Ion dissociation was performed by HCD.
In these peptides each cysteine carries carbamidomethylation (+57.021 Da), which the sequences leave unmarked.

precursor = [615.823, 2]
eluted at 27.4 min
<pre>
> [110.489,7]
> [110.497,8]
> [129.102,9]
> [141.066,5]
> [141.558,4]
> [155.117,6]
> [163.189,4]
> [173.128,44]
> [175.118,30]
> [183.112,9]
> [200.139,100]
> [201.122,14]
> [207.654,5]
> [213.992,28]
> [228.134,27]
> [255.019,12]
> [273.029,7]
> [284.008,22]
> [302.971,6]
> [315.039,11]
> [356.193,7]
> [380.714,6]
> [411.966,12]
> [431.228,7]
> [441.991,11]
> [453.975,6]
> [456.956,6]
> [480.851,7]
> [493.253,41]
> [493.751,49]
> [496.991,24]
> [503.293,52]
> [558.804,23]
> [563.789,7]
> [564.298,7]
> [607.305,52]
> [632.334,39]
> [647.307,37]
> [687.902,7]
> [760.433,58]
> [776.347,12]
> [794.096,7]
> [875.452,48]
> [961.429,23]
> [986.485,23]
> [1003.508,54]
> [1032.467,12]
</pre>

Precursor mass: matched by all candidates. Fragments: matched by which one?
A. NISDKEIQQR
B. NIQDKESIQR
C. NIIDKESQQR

Option B.

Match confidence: near certain, 99%
Ion assignments:
m/z 175.12: y(1)
m/z 503.29: y(4)
m/z 632.33: y(5)
m/z 760.43: y(6)
m/z 380.71: y(6)++
m/z 875.45: y(7)
m/z 1003.51: y(8)
m/z 558.80: y(9)++
m/z 228.13: b(2)
m/z 356.19: b(3)
m/z 986.49: y(8)-NH3
m/z 493.25: y(8)-H2O++
m/z 493.75: y(8)-NH3++
m/z 200.14: a(2)
m/z 607.31: precursor-NH3++
m/z 173.13: SI-CO internal
m/z 183.11: SI-H2O internal
m/z 201.12: SI internal